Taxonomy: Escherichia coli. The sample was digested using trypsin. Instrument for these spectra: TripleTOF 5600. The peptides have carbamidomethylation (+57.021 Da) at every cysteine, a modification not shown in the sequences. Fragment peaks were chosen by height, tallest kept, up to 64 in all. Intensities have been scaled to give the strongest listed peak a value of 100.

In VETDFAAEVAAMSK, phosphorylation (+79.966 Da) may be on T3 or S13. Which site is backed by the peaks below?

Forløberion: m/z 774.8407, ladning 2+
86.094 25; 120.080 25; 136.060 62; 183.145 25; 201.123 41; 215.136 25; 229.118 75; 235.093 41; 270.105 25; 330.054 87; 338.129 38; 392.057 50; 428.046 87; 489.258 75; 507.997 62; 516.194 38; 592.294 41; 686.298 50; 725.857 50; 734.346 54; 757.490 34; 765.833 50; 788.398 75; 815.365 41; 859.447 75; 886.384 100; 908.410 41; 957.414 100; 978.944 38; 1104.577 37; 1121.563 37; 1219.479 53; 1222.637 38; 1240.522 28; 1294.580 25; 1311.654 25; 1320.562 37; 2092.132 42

Take b7 at 734.346, y8 at 886.384 and y9 at 957.414: this evidence fits S13 and not T3. The residue carrying it is S13: VETDFAAEVAAMS[Phospho]K.

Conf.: 0.99
What each peak is:
120.080 immonium F
201.123 a2
229.118 b2
489.258 y5-H3PO4
516.194 y4
686.298 y6
725.857 prec-H3PO4++
734.346 b7
765.833 prec-H2O++
788.398 y8-H3PO4
859.447 y9-H3PO4
886.384 y8
957.414 y9
1320.562 y12